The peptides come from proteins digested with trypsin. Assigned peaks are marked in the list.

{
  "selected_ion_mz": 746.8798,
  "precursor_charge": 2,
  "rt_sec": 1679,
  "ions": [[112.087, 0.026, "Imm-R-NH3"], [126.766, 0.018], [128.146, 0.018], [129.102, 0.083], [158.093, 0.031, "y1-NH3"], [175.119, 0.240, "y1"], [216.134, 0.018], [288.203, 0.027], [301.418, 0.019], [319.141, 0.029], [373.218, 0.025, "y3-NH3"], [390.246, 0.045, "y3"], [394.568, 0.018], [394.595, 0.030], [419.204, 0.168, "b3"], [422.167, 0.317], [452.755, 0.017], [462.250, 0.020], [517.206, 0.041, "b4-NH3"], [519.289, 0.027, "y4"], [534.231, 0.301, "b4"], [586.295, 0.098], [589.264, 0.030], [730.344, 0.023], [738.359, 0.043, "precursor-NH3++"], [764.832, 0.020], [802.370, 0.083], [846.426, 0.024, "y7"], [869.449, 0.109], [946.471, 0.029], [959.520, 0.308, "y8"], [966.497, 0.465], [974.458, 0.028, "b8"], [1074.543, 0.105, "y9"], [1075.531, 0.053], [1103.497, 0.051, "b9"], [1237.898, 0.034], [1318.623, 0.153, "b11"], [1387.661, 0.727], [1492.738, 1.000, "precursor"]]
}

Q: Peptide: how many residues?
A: 12 residues in total.

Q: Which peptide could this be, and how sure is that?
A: RFDDLTPEESKR
Match confidence: probable, 90%
Close rivals: n/a

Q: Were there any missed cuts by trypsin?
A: The missed-cleavage count is 2, with no cut after R1 and K11.

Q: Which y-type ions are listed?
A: y1, y3, y4, y7, y8 and y9.

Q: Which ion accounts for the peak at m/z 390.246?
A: mz=390.246; ion=y3; description=the last 3 residues (SKR), charge 1+